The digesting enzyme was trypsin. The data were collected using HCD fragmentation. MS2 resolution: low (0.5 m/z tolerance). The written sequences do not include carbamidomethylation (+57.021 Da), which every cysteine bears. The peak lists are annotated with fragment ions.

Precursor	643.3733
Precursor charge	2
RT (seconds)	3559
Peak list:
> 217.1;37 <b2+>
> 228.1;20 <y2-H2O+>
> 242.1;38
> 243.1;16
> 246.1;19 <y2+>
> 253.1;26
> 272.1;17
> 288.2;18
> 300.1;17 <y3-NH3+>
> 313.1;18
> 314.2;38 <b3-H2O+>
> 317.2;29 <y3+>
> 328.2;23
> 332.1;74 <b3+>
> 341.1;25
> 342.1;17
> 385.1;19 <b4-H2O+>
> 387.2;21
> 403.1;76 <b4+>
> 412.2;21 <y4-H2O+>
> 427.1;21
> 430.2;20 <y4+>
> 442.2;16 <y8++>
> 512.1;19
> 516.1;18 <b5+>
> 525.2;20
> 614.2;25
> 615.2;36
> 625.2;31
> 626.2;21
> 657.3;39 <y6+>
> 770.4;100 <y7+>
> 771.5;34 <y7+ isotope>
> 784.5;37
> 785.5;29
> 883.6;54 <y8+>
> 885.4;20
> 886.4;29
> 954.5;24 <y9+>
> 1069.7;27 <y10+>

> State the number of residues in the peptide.
Length: 12 residues.

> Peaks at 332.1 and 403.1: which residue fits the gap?
The spacing of 71.0 matches alanine (A), whose residue mass is 71.0.

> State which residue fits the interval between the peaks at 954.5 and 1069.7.
A difference of 115.2 is observed; it matches aspartate (D), residue mass 115.0.

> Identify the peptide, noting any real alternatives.
DTDAILNLLAVK, very high, 99%